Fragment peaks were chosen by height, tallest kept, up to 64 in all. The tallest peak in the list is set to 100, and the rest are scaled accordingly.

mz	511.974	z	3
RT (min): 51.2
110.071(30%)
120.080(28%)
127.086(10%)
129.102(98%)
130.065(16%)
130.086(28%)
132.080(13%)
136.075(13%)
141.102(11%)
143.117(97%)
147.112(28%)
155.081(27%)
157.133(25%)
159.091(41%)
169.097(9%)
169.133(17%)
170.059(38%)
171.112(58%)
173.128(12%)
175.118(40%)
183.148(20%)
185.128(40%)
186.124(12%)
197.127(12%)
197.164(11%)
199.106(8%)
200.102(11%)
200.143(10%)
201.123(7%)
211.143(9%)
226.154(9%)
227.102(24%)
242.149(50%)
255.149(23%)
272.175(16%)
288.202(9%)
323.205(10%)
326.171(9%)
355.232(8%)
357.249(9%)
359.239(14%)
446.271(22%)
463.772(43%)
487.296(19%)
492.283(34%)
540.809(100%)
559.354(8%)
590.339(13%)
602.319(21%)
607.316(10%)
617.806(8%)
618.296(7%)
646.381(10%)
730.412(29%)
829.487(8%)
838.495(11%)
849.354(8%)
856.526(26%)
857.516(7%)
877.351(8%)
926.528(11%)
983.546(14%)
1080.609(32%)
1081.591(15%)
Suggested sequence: GLALVPGPVKDQALR
Confidence: 0.99
Elemental formula: C69H120N20O19
Explained intensity: 52%
Bonds covered: 13 of 14
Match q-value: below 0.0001
Protein match: Gamma-glutamyl phosphate reductase (proA, A0A0K2GAX5)
Protein positions: 23-37
Taxon: Nitrospira moscoviensis
Precursor neutral mass: 1532.900 Da
Residues the ladder does not order: G1-L2
Fragment annotation: 127.086 [internal PG-28], 143.117 [a2], 155.081 [internal PG], 157.133 [internal LA-28], 169.133 [internal VP-28], 171.112 [b2], 175.118 [y1], 185.128 [internal LA], 197.127 [internal VP], 200.102 [internal QA], 242.149 [b3], 288.202 [y2], 355.232 [b4], 359.239 [y3], 463.772 [y8^2], 487.296 [y4], 492.283 [y9^2], 540.809 [y10^2], 590.339 [y11^2], 602.319 [y5], 730.412 [y6], 829.487 [y7], 926.528 [y8], 983.546 [y9], 1080.609 [y10]

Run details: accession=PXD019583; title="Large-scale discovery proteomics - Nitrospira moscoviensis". The material is from Nitrospira moscoviensis. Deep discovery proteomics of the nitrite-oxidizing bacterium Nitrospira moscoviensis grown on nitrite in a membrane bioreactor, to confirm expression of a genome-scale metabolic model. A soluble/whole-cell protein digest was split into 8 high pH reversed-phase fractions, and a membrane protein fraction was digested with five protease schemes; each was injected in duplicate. Recorded for this sample: run type: fraction series; strain: M-1; genome: NZ_CP011801.1; material: cells; medium: NOB mineral salts medium with nitrite; setting: membrane bioreactor, steady state; extract: soluble protein fraction, high pH reversed-phase fractionated; fraction: high pH fraction 6. Digestion was done with trypsin. Mass spectrometer used: Q Exactive.